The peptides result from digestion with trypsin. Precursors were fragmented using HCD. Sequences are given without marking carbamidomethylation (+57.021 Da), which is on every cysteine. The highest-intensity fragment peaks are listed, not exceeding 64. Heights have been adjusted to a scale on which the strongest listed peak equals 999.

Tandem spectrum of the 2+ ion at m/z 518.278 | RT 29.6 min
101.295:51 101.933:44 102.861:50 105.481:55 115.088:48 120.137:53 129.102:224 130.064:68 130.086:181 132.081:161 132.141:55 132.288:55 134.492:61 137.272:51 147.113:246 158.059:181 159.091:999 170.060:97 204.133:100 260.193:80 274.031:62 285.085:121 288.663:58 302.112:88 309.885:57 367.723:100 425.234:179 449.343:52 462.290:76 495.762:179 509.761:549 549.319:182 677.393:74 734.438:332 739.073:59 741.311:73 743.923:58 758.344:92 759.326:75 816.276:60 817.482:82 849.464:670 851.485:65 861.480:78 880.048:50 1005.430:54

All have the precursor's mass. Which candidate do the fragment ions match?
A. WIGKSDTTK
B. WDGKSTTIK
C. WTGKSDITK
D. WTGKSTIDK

(B)
Ion types: b and y; matched: 3 for A, 9 for B, 3 for C and 3 for D.

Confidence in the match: very strong
Peak assignments: 159.091 = imm W | 849.464 = y8 | 509.761 = precursor-17^2 | 734.438 = y7 | 147.113 = y1 | 129.102 = y1-18 | 549.319 = y5 | 130.086 = y1-17 | 425.234 = y8^2 | 367.723 = y7^2 | 758.344 = b7-18 | 302.112 = b2 | 260.193 = y2 | 462.290 = y4 | 759.326 = b7-17